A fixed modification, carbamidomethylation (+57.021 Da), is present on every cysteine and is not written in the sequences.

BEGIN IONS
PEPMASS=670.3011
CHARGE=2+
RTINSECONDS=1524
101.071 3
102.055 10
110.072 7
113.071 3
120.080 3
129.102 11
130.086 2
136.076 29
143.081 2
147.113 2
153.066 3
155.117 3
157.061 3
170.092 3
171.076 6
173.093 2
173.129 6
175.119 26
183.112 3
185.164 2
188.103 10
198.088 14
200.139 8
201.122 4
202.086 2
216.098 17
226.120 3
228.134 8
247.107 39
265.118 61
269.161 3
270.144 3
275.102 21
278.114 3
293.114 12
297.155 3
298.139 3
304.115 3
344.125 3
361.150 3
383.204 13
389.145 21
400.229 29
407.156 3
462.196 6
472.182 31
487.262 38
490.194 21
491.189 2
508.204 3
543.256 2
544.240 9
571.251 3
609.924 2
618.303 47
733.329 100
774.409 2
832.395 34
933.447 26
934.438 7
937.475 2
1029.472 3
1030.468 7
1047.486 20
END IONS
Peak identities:
175.12 → y(1) +R
400.23 → y(3) +PQ
487.26 → y(4) +S
618.30 → y(5) +M
733.33 → y(6) +D
832.40 → y(7) +V
933.45 → y(8) +T
1047.49 → y(9) +N
293.11 → b(2) +EY
407.16 → b(3) +N
508.20 → b(4) +T
383.20 → y(3)-NH3
1029.47 → y(9)-H2O
1030.47 → y(9)-NH3
275.10 → b(2)-H2O
389.15 → b(3)-H2O
490.19 → b(4)-H2O
102.06 → a(1)
265.12 → a(2)
173.13 → internal-TV-CO
183.11 → internal-TV-H2O
188.10 → internal-NT-CO
198.09 → internal-NT-H2O
201.12 → internal-TV
216.10 → internal-NT
226.12 → internal-PQ
278.11 → internal-YN
101.07 → Imm-Q
136.08 → Imm-Y
Top candidate: EYNTVDMSPQR
Confidence in the match: confident
Modifications: none
Formula: C55H86N16O21S
Matched intensity: 75%
Bond coverage: 8 of 10
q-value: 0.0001
Protein: Periplasmic beta-glucosidase (bglX, P33363)
Precursor neutral mass: 1338.588 Da

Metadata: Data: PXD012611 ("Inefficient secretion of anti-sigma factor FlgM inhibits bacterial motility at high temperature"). Source organism: Escherichia coli. Conditions of this sample: run type: fraction series; material: cells; pool: peptides of all growth temperatures (37°C and 42°C); extract: high pH reversed-phase peptide fraction. The proteins were cleaved with trypsin. The mass spectrometer was Q Exactive.